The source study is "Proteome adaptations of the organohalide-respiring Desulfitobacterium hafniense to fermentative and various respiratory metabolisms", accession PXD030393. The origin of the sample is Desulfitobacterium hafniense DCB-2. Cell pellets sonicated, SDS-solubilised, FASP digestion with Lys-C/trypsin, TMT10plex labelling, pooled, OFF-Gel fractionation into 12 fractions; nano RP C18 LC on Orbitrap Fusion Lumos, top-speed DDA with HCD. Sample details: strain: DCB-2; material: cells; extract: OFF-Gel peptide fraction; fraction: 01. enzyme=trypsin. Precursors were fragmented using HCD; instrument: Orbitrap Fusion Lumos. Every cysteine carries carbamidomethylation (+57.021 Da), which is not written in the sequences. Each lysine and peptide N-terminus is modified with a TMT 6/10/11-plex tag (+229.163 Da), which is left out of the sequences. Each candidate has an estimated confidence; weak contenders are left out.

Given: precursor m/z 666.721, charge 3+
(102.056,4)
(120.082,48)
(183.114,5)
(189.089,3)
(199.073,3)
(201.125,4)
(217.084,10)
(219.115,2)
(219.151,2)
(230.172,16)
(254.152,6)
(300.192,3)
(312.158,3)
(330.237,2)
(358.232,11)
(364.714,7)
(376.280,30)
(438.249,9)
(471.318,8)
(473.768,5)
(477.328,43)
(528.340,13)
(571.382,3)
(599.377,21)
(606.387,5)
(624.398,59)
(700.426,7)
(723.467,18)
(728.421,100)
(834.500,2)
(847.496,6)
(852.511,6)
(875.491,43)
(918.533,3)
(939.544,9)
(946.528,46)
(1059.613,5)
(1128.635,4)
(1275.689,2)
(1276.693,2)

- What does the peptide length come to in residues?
  Residue count: 14.

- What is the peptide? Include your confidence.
  QLGAEFALSEVFTK, 99%

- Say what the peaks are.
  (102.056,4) immonium E
(120.082,48) immonium F
(183.114,5) internal-LS-18
(189.089,3) internal-SE-28
(199.073,3) internal-SE-18
(201.125,4) internal-LS
(217.084,10) internal-SE
(219.115,2) internal-FA
(219.151,2) none
(230.172,16) cleaved tag
(254.152,6) none
(300.192,3) none
(312.158,3) none
(330.237,2) a1
(358.232,11) b1
(364.714,7) none
(376.280,30) y1
(438.249,9) none
(471.318,8) b2
(473.768,5) none
(477.328,43) y2
(528.340,13) b3
(571.382,3) a4
(599.377,21) b4
(606.387,5) y3-18
(624.398,59) y3
(700.426,7) a5
(723.467,18) y4
(728.421,100) b5
(834.500,2) y5-18
(847.496,6) a6
(852.511,6) y5
(875.491,43) b6
(918.533,3) a7
(939.544,9) y6
(946.528,46) b7
(1059.613,5) b8
(1128.635,4) b9-18
(1275.689,2) b10
(1276.693,2) b10 iso1

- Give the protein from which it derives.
  Formate--tetrahydrofolate ligase 1 (fhs1, Q251P8), residues 398 to 411.

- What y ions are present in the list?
  y1, y2, y3, y4, y5 and y6.

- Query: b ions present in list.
  b1, b2, b3, b4, b5, b6, b7, b8 and b10.